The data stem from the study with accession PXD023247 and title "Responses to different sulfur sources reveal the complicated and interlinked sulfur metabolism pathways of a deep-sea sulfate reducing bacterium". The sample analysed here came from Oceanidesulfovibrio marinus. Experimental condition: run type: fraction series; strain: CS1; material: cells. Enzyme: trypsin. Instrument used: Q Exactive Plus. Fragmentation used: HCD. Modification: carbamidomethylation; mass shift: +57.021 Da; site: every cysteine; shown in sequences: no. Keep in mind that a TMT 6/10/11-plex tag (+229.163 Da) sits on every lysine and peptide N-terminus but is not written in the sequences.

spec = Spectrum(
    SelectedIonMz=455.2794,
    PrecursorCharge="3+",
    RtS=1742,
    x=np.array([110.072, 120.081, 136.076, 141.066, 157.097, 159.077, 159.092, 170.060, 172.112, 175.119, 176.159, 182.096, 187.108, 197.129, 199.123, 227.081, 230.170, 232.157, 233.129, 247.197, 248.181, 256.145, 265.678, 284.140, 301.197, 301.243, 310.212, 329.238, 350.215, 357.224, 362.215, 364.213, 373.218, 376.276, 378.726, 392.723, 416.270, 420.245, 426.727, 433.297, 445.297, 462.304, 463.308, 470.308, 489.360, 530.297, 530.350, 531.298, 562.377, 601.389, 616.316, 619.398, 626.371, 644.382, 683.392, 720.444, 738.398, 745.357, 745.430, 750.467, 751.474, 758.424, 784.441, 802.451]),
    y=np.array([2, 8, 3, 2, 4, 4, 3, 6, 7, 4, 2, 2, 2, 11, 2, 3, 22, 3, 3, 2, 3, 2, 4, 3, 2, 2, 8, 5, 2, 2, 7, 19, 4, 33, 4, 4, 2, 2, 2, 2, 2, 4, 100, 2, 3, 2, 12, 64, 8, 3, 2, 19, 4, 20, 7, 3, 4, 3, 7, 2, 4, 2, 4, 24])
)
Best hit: VSDITGVSK - 99%
Matched intensity: 67%
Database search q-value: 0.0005
Organism: Oceanidesulfovibrio marinus
Residues whose order the peaks leave open: none
Peak assignments: 463.308 -> y2, 531.298 -> b3, 376.276 -> y1, 802.451 -> b6, 230.170 -> cleaved tag, 644.382 -> b4, 619.398 -> y4, 562.377 -> y3, 745.430 -> b5, 329.238 -> b1, 626.371 -> b4-18, 157.097 -> internal GV, 159.077 -> internal TG, 784.441 -> b6-18, 601.389 -> y4-18, 720.444 -> y5, 232.157 -> y2(2+), 416.270 -> b2, 301.197 -> y4-18(2+), 445.297 -> y2-18, 301.243 -> a1, 141.066 -> internal TG-18, 187.108 -> internal VS